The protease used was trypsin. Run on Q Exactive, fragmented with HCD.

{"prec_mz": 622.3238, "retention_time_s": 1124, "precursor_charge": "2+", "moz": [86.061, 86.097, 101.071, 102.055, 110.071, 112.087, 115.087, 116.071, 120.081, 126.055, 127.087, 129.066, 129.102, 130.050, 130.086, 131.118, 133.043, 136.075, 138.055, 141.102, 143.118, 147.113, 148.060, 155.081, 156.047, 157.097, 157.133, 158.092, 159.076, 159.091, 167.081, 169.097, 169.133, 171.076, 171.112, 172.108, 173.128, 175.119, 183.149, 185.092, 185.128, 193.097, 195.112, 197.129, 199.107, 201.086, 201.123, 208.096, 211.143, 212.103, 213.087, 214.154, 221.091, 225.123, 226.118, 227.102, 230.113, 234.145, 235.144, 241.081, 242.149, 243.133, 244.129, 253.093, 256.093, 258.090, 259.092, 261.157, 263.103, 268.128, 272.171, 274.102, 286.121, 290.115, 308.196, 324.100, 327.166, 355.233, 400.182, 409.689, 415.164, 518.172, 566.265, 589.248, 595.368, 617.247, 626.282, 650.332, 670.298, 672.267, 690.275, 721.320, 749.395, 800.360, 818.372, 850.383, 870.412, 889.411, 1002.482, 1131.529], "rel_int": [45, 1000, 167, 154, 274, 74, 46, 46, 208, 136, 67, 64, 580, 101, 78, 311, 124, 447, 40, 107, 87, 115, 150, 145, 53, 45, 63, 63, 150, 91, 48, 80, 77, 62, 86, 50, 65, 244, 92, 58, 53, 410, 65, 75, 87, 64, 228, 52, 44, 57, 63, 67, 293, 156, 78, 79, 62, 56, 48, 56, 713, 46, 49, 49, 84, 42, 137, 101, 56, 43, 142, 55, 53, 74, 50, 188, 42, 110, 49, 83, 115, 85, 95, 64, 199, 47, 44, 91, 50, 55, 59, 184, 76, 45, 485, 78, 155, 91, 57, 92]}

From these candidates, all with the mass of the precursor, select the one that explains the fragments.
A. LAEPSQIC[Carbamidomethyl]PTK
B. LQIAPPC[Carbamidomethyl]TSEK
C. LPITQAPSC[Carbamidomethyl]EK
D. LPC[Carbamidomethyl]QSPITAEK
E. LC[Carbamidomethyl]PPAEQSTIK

Candidate B, LQIAPPC[Carbamidomethyl]TSEK.

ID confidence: 99%
Ions assigned:
* 86.10 = L/I immonium
* 101.07 = Q immonium
* 102.06 = E immonium
* 129.10 = y1-H2O
* 130.09 = y1-NH3
* 133.04 = C(cam) immonium
* 147.11 = y1
* 214.15 = a2
* 225.12 = b2-NH3
* 242.15 = b2
* 355.23 = b3
* 409.69 = y7++
* 672.27 = internal-PPC[Carbamidomethyl]TSE
* 721.32 = y6
* 800.36 = y7-H2O
* 818.37 = y7
* 889.41 = y8
* 1002.48 = y9